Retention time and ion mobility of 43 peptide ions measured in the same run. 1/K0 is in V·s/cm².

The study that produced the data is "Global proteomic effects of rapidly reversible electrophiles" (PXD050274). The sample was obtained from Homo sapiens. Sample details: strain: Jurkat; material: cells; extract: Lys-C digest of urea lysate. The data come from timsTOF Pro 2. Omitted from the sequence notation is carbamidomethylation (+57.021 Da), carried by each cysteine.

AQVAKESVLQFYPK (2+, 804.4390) RT 31.0 min; 1/K0 = 1.056
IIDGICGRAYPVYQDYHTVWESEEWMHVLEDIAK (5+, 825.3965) RT 49.1 min; 1/K0 = 1.024
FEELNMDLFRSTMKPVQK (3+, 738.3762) RT 37.1 min; 1/K0 = 0.955
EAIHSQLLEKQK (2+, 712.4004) RT 19.2 min; 1/K0 = 0.992
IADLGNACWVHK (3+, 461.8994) RT 28.5 min; 1/K0 = 0.749
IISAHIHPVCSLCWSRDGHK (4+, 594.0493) RT 26.3 min; 1/K0 = 0.873
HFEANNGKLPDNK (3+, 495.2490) RT 16.8 min; 1/K0 = 0.781
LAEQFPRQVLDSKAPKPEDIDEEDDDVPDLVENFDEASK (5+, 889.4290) RT 39.0 min; 1/K0 = 1.065
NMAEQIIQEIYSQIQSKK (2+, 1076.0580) RT 51.6 min; 1/K0 = 1.268
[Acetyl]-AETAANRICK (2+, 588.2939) RT 20.8 min; 1/K0 = 0.879
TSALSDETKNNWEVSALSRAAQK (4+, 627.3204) RT 30.5 min; 1/K0 = 0.895
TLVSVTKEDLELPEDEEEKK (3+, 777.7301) RT 30.6 min; 1/K0 = 0.995
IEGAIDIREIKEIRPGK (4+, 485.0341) RT 29.9 min; 1/K0 = 0.773
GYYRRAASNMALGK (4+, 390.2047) RT 19.4 min; 1/K0 = 0.744
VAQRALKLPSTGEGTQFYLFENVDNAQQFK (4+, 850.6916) RT 38.7 min; 1/K0 = 1.049
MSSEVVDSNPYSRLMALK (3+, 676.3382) RT 36.4 min; 1/K0 = 0.859
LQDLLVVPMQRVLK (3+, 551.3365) RT 40.0 min; 1/K0 = 0.839
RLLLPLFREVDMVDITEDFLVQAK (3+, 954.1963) RT 53.0 min; 1/K0 = 1.029
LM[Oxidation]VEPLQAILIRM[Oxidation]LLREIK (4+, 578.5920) RT 50.2 min; 1/K0 = 0.824
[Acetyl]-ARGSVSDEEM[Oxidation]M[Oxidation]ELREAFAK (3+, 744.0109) RT 32.4 min; 1/K0 = 0.937
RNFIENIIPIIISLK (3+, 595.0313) RT 53.8 min; 1/K0 = 0.831
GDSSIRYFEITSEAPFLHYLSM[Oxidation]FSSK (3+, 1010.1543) RT 48.8 min; 1/K0 = 1.036
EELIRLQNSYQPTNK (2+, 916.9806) RT 27.9 min; 1/K0 = 1.073
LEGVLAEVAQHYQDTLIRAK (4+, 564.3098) RT 40.9 min; 1/K0 = 0.819
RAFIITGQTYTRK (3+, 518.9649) RT 23.5 min; 1/K0 = 0.824
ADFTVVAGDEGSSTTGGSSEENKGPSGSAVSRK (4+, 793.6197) RT 23.7 min; 1/K0 = 1.002
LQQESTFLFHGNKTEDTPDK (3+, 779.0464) RT 26.4 min; 1/K0 = 0.922
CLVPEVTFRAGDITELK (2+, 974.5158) RT 38.7 min; 1/K0 = 1.161
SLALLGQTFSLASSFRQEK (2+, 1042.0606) RT 43.8 min; 1/K0 = 1.273
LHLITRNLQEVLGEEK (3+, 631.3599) RT 33.5 min; 1/K0 = 0.876
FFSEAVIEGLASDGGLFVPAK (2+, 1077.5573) RT 50.6 min; 1/K0 = 1.225
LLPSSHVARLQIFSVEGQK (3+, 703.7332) RT 32.9 min; 1/K0 = 0.939
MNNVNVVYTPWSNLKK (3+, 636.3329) RT 34.2 min; 1/K0 = 0.898
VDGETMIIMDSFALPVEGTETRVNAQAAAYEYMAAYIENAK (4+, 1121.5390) RT 55.0 min; 1/K0 = 1.200
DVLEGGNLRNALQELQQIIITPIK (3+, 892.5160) RT 56.3 min; 1/K0 = 1.071
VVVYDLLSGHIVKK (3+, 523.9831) RT 34.3 min; 1/K0 = 0.754
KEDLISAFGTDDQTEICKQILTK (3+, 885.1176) RT 36.8 min; 1/K0 = 0.968
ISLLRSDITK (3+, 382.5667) RT 27.6 min; 1/K0 = 0.708
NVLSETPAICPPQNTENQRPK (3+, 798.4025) RT 28.1 min; 1/K0 = 0.897
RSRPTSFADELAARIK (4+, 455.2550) RT 29.5 min; 1/K0 = 0.777
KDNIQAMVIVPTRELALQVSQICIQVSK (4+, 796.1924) RT 45.9 min; 1/K0 = 0.997
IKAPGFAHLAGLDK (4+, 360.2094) RT 29.9 min; 1/K0 = 0.731
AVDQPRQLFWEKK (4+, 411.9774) RT 26.7 min; 1/K0 = 0.716